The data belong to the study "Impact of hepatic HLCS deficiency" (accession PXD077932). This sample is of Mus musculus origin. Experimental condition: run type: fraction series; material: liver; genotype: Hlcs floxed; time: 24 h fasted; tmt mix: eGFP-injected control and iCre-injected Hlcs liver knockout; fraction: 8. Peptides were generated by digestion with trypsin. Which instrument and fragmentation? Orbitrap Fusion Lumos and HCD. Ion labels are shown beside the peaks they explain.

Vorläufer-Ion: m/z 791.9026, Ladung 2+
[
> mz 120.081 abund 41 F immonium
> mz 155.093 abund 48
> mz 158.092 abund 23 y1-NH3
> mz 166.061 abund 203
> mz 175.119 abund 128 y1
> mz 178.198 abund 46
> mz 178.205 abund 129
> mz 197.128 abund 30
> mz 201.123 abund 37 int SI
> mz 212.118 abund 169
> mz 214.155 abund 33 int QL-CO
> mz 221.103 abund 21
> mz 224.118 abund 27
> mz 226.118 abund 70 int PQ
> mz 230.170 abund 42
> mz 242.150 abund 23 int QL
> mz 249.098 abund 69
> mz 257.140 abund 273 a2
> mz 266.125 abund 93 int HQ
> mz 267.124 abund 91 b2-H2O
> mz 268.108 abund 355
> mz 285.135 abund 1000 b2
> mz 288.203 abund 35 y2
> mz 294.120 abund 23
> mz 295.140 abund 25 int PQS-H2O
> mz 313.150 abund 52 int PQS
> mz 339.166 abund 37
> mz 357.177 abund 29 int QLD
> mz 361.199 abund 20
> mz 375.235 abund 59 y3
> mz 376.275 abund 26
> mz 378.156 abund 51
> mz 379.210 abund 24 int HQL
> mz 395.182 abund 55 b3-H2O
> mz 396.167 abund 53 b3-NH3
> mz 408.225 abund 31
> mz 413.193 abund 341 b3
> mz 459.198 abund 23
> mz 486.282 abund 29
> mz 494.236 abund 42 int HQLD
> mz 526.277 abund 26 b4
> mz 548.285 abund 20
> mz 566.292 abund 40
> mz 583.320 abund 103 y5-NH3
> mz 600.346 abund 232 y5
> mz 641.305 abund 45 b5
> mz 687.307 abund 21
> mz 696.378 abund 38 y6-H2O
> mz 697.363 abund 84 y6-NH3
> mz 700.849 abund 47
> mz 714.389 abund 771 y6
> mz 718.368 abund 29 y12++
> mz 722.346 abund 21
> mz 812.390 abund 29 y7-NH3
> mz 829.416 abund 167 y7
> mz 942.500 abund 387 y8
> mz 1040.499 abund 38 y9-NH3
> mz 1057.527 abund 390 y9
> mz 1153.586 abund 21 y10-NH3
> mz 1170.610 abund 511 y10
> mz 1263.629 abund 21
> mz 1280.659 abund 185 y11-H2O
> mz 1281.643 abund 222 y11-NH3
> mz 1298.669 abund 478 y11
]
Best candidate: FHQLDIDNPQSIR
Confidence: 0.99
Mods: none | Theoretical neutral mass: 1581.7900 Da | Share of listed intensity explained: 80% | Backbone bonds with an ion: 11 of 12 | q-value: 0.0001 | Measured neutral mass: 1581.791 Da | Order not fixed by the main ion series: P9-Q10